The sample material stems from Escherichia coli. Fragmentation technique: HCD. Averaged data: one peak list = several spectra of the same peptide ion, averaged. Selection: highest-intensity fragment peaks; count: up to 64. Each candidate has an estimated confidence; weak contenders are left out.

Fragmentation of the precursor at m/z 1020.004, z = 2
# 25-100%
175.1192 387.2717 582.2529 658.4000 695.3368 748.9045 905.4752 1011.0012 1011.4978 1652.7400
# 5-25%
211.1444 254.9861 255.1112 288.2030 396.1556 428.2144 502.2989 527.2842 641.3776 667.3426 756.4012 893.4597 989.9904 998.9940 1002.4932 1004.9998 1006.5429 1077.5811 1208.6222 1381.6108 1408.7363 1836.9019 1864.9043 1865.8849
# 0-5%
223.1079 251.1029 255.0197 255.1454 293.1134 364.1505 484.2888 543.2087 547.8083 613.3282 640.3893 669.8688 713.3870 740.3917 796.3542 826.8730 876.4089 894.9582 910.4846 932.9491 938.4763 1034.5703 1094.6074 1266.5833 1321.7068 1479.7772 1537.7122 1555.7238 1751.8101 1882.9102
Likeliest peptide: YSYEASLMALHDRDVIR [0.99]
Mods: none | Chemical formula: C89H139N25O28S | Theoretical neutral mass: 2037.9942 Da | Share of listed intensity explained: 66% | Bonds covered: 14 of 16 | Protein match: Formate acetyltransferase 1 (pflB, P09373) | Location: 505-521 | Residues whose order the peaks leave open: Y3-E4, A9-L10
Interpreted peaks:
y1 175.12
a2 223.11
b2 251.10
y2 288.20
int(YE) 293.11
int(YEA) 364.15
y3 387.27
b3-H2O 396.16
y4-H2O 484.29
y4 502.30
b4 543.21
y9++ 547.81
y10++ 613.33
y5-H2O 640.39
y5-NH3 641.38
y5 658.40
y11++ 669.87
y12++ 713.39
y13-NH3++ 740.39
y13++ 748.90
y6-NH3 756.40
b7-H2O 796.35
b14++ 826.87
b15++ 876.41
y7-NH3 893.46
y15++ 894.96
y7 910.48
b16++ 932.95
y16++ 938.48
y8-NH3 1006.54
prec-H2O++ 1011.00
prec-NH3++ 1011.50
y9-NH3 1077.58
y9 1094.61
y10-NH3 1208.62
b11 1266.58
y11-NH3 1321.71
b12 1381.61
y12-NH3 1408.74
y13-NH3 1479.78
b13 1537.71
b14 1652.74
b15 1751.81
a16 1836.90
b16 1864.90
b16 13C 1865.88